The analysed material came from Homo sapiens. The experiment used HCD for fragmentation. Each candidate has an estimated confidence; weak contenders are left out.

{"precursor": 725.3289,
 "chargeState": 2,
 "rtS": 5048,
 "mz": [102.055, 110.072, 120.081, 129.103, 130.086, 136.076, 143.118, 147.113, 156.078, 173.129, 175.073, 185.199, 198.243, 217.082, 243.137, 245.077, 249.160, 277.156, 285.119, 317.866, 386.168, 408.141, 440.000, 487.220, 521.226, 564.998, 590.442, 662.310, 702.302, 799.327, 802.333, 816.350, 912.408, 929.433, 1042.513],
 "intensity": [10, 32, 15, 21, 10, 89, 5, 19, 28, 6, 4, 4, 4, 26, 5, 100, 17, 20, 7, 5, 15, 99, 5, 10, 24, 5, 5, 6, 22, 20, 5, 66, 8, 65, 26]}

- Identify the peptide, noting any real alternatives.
  DEYLINSQTTEH
Certainty: 99%
Could also be: none in contention

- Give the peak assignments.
  b2 = 245.077; b3 = 408.141; Y immonium = 136.076; y7 = 816.350; y8 = 929.433; H immonium = 110.072; y1 = 156.078; a2 = 217.082; y9 = 1042.513; b4 = 521.226; y6 = 702.302; y7-NH3 = 799.327; internal YL = 277.156; internal YL-CO = 249.160; y3 = 386.168; y4 = 487.220; E immonium = 102.055; y8-NH3 = 912.408; y2 = 285.119

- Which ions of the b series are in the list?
  b2, b3 and b4.